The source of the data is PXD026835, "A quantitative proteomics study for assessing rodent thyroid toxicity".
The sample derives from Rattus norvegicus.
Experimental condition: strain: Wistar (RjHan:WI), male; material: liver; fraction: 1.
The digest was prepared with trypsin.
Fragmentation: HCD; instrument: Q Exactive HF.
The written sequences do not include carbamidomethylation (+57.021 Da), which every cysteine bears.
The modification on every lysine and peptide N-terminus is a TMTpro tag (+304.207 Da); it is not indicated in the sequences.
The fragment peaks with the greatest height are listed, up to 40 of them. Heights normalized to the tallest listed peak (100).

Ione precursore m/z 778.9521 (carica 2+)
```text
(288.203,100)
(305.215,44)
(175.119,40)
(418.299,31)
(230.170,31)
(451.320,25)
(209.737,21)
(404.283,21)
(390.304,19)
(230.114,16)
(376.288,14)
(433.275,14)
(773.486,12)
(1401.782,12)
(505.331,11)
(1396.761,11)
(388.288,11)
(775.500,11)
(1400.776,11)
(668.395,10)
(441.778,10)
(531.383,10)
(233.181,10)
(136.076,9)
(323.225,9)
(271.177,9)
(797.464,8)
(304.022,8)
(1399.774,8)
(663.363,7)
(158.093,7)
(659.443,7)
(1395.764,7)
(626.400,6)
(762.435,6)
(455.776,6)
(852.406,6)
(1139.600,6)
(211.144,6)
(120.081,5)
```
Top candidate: ILQNHMLDLR
Confidence: 99%
Modifications: only the fixed ones
Share of listed intensity explained: 47%
Backbone bonds with an ion: 7 of 9
From protein: Glucokinase regulatory protein (Gckr, Q07071)
Residues whose order the peaks leave open: M6-D8
Ion assignments:
* 288.203 = y2+
* 305.215 = intact tag
* 175.119 = y1+
* 418.299 = b1+
* 390.304 = a1+
* 773.486 = b4+
* 531.383 = b2+
* 271.177 = y2-NH3+
* 158.093 = y1-NH3+
* 659.443 = b3+
* 455.776 = b5++
* 1139.600 = y9+